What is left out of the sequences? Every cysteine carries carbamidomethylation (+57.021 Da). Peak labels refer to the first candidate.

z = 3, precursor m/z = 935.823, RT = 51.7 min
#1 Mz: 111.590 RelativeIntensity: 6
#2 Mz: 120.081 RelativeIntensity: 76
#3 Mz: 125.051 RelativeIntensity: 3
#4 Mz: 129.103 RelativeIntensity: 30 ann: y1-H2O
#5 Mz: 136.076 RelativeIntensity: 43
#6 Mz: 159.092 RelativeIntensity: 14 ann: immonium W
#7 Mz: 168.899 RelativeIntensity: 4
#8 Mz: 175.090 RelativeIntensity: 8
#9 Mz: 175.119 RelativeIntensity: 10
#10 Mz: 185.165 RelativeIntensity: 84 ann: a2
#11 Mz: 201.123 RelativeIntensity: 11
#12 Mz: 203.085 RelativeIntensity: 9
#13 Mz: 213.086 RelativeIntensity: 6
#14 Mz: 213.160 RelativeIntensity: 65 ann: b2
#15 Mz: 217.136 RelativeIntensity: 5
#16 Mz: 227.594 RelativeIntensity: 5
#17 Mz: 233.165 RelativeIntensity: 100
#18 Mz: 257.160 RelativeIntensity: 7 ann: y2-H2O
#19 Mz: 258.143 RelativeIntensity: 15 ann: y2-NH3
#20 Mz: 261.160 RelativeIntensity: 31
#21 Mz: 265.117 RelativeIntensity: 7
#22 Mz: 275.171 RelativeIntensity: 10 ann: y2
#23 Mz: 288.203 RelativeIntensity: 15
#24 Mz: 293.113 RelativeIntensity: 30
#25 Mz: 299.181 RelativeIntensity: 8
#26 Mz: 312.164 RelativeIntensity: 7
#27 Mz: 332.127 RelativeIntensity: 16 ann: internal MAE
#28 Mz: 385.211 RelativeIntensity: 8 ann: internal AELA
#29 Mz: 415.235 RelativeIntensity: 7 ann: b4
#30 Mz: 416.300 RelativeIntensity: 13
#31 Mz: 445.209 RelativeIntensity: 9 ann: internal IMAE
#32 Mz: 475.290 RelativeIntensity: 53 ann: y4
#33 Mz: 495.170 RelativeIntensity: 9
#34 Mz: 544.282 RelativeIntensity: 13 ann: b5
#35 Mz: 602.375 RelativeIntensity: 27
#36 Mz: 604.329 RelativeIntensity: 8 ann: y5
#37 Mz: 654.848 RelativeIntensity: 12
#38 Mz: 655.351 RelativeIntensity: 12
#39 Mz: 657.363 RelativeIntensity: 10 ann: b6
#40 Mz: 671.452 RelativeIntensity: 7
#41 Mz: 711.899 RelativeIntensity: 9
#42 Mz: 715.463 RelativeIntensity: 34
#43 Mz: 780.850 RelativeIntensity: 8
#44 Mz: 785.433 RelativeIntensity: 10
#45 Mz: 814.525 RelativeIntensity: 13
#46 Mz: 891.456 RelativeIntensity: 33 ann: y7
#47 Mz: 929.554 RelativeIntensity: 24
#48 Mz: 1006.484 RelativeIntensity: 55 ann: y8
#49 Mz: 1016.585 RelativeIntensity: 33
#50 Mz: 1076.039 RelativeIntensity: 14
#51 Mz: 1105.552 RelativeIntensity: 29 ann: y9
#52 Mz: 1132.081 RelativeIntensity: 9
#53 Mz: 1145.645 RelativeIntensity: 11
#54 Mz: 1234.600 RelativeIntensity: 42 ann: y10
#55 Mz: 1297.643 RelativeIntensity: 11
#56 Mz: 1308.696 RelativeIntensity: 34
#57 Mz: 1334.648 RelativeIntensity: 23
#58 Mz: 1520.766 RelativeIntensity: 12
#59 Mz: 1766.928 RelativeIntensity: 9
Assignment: VIMAELATKNSKWVEVDTWESLQK (probable)
Modified residues: none
Taxon: Homo sapiens
Residues the ladder does not order: V1-I2, M3-A4, A7-V14, T18-W19, S21-L22, Q23-K24

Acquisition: The sample was obtained from Homo sapiens. enzyme=trypsin. For these spectra the fragmentation method was HCD.